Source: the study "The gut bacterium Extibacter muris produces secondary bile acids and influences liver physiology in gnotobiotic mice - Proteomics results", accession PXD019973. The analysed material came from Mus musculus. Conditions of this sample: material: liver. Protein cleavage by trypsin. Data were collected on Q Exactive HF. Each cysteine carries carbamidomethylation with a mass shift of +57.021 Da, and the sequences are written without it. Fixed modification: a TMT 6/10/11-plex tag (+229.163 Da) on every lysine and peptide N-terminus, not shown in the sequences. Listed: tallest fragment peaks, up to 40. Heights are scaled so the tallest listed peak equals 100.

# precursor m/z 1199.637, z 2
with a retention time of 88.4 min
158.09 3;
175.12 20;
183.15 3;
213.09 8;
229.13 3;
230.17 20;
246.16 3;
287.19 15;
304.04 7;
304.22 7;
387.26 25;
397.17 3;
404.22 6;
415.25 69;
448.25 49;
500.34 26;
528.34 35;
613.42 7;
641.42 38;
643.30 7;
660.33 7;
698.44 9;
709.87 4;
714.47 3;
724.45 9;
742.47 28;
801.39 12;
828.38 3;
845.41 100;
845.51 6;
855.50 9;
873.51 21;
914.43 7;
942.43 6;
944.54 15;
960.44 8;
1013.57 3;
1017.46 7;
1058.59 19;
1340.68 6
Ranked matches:
1. GQILTMANPIIGN(deam)GGAPDTTAR, probability 99%
Mods: deamidation on N13
Theoretical neutral mass: 2397.2525 Da
Intensity explained: 90%
Bonds covered: 15 of 21
Species: Mus musculus
Neutral mass: 2397.259 Da
Peak labels:
mz,ion
158.09,y1-NH3
175.12,y1
213.09,int. PD
229.13,y2-NH3
230.17,whole tag
246.16,y2
287.19,b1
387.26,a2
415.25,b2
448.25,y4
500.34,a3
528.34,b3
613.42,a4
641.42,b4
643.30,y6-NH3
660.33,y6
714.47,a5
724.45,b5-H2O
742.47,b5
828.38,y9-NH3
845.41,y9
845.51,a6
855.50,b6-H2O
873.51,b6
942.43,y10-H2O
944.54,b7
960.44,y10
1017.46,y11
1058.59,b8
1340.68,y14